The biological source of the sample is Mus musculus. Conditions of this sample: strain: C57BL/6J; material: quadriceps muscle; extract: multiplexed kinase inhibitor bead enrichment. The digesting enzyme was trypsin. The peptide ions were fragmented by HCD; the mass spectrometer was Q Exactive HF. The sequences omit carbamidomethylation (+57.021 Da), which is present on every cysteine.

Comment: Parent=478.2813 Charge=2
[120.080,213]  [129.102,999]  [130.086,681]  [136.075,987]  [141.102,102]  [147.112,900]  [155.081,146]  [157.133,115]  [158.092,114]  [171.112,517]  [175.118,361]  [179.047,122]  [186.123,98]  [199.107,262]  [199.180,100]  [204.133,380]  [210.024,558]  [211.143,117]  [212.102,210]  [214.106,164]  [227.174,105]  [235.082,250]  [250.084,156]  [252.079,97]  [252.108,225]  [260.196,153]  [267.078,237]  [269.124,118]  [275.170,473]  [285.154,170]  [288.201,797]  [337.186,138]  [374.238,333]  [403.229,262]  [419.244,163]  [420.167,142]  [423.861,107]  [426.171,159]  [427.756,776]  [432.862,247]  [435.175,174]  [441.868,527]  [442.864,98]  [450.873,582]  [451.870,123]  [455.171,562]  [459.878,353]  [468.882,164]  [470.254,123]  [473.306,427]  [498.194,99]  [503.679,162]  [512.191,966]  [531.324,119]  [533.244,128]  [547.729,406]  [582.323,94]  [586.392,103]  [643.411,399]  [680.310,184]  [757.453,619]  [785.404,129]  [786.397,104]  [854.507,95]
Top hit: TPNGIVVAGK, secure
PTMs: none; Calculated monoisotopic mass: 954.5498 Da; Bonds covered: 9 of 9; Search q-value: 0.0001; Protein match: Phosphorylase b kinase regulatory subunit beta (Phkb, Q7TSH2); Order not shown by the fragments: none
Annotation: 129.102 (y1-H2O); 130.086 (y1-NH3); 147.112 (y1); 171.112 (a2); 186.123 (y2-H2O); 199.107 (b2); 204.133 (y2); 269.124 (PNG internal); 275.170 (y3); 285.154 (a3); 374.238 (y4); 419.244 (y9-NH3++); 427.756 (y9++); 473.306 (y5); 582.323 (b6); 586.392 (y6); 643.411 (y7); 757.453 (y8); 854.507 (y9)